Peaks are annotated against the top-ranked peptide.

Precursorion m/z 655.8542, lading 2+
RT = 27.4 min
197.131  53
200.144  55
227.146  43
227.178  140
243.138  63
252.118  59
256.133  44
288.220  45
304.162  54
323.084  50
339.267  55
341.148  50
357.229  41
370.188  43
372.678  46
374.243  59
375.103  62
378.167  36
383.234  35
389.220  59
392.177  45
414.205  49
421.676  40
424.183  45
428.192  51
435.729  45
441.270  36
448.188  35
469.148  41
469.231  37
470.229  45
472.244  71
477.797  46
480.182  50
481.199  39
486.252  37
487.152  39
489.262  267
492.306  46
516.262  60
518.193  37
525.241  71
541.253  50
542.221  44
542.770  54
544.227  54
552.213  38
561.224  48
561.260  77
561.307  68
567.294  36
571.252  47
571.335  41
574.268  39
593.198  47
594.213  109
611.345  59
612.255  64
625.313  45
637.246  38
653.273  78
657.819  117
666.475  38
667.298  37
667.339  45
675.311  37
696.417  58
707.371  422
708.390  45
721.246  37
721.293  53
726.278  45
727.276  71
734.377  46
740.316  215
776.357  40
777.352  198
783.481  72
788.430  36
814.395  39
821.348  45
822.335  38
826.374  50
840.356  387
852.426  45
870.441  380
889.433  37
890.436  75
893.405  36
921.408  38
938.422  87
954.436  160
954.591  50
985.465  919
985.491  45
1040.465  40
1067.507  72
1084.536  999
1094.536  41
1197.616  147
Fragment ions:
374.243	y(3)+ +NIK
489.262	y(4)+ +D
707.371	y(6)+ +FA
870.441	y(7)+ +Y
435.729	y(7)++
985.465	y(8)+ +D
1084.536	y(9)+ +V
542.770	y(9)++
1197.616	y(10)+ +L
227.178	b(2)+ +IL
441.270	b(4)+ +VD
472.244	y(4)-NH3+
852.426	y(7)-H2O+
1067.507	y(9)-NH3+
378.167	int VDY
Proposed sequence: ILVDYFADNIK
ID confidence: 0.99
Next best: none found
Modifications: none | Mass error: +1.6 ppm | Matched intensity: 42% | Precursor neutral mass: 1309.694 Da | Order not fixed by the main ion series: F6-A7, N9-K11

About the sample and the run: Proteins were digested with trypsin. MS instrument: timsTOF Pro.